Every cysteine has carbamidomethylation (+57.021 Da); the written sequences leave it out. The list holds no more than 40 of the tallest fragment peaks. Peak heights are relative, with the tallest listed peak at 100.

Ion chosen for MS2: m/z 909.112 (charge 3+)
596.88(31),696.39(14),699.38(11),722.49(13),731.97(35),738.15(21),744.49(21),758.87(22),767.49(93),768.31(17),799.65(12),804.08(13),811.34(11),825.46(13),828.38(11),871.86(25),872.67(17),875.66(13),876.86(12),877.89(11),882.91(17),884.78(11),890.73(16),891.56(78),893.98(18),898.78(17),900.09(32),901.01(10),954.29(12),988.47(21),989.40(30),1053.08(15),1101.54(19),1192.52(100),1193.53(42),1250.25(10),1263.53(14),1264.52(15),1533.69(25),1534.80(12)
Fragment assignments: y(11) at 1192.52 | b(14)++ at 767.49 | y(11) isotope at 1193.53 | b(13)++ at 731.97 | b(17)-H2O++ at 900.09 | b(14) at 1533.69 | a(11) at 1264.52 | b(12)++ at 696.39 | y(12) at 1263.53 | y(20)+++ at 722.49 | y(18)++ at 954.29
Call: VKFDAEKEDETVAAPADDGIVNTYK
Match confidence: tentative
Alternative assignments: none close

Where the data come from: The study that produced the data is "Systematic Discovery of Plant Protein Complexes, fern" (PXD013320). Biological source: Ceratopteris richardii. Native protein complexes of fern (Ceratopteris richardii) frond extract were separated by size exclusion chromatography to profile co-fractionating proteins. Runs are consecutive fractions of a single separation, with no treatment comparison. Experimental condition: run type: fraction series; material: frond extract; extract: native extract, size exclusion chromatography. Protease: trypsin. The instrument was Orbitrap Fusion. Fragment tolerance: 0.5 m/z.